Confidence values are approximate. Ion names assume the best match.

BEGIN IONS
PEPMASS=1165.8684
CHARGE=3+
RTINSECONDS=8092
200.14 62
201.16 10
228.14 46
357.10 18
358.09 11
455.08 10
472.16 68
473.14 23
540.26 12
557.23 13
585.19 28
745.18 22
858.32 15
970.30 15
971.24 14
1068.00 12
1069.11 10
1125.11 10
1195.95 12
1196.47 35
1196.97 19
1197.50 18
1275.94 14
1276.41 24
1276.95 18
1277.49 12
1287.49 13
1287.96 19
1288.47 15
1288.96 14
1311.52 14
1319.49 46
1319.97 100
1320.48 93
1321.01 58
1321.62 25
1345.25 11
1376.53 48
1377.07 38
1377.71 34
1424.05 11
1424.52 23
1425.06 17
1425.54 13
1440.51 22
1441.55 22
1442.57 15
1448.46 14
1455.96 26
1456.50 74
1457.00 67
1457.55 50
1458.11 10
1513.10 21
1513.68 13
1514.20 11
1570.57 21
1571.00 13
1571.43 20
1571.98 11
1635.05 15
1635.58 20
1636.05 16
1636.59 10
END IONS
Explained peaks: y8 at 970.30, y12 at 1440.51, y21++ at 1196.47, y22++ at 1276.41, y23++ at 1319.97, y24++ at 1376.53, y25++ at 1456.50, y26++ at 1513.10, y27++ at 1570.57, y28++ at 1635.05, b2 at 228.14, b3 at 357.10, b4 at 472.16, b5 at 585.19, b6 at 745.18, b7 at 858.32, b24++ at 1320.48, b4-NH3 at 455.08, a2 at 200.14, a5 at 557.23, b4 iso1 at 473.14, y12 iso1 at 1441.55
Match: NIEDIC[+57.0215]ISC[+57.0215]GSLNVTLEHPLFIGGM[+15.9949]C[+57.0215]QNC[+57.0215]K
Confidence: 0.90
Molecular formula: C145H235N41O49S5; Theoretical neutral mass: 3494.5761 Da; Precursor mass error: +2.1 ppm; Bonds covered: 11 of 29; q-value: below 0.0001; Organism: Mus musculus; Order taken from the database: N1-I2, G10-H18, P19-I22, M25-K30

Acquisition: The sample is from Mus musculus. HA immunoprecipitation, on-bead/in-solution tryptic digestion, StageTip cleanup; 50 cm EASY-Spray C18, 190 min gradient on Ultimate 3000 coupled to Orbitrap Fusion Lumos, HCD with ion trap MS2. Protease for the digest: trypsin. Mass spectrometer Orbitrap Fusion Lumos, fragmentation HCD. Low-resolution MS/MS; allow 0.5 m/z on fragment masses.